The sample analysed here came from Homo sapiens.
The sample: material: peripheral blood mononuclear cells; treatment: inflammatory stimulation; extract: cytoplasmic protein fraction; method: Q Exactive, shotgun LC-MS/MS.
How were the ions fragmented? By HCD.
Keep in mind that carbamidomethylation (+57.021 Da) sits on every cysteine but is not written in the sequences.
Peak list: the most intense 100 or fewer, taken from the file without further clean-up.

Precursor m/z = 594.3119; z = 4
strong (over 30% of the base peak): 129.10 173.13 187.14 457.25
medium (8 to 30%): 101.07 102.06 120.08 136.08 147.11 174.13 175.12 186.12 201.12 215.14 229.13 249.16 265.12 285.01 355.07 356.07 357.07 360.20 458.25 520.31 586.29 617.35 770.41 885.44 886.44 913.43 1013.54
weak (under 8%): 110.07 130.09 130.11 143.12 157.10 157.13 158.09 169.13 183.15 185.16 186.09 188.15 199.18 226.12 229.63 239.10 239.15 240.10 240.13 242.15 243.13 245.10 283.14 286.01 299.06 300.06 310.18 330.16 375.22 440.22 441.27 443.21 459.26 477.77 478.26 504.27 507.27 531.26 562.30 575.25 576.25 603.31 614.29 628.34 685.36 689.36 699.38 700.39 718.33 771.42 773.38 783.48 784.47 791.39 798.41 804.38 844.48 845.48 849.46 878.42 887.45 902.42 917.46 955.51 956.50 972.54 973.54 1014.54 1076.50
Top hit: SLEYGKAELEIQKDALEPGQR - 99%
Molecular formula: C103H168N28O36
Bonds covered: 11 of 20
Protein's organism: Homo sapiens
Explained peaks:
| m/z | ion |
|---|---|
| 175.12 | y1 |
| 360.20 | y3 |
| 457.25 | y4 |
| 229.13 | y4 2+ |
| 586.29 | y5 |
| 699.38 | y6 |
| 770.41 | y7 |
| 885.44 | y8 |
| 1013.54 | y9 |
| 507.27 | y9 2+ |
| 201.12 | b2 |
| 330.16 | b3 |
| 878.42 | b8 |
| 158.09 | y1-NH3 |
| 440.22 | y4-NH3 |
| 562.30 | y10-H2O 2+ |
| 173.13 | a2 |
| 283.14 | int PGQ |
| 443.21 | int AELE |
| 101.07 | imm. Q |
| 102.06 | imm. E |
| 136.08 | imm. Y |
| 174.13 | a2 isotope |
| 229.63 | y4 2+ isotope |
| 458.25 | y4 isotope |
| 459.26 | y4 2nd isotope |
| 700.39 | y6 isotope |
| 771.42 | y7 isotope |
| 886.44 | y8 isotope |
| 887.45 | y8 2nd isotope |
| 1014.54 | y9 isotope |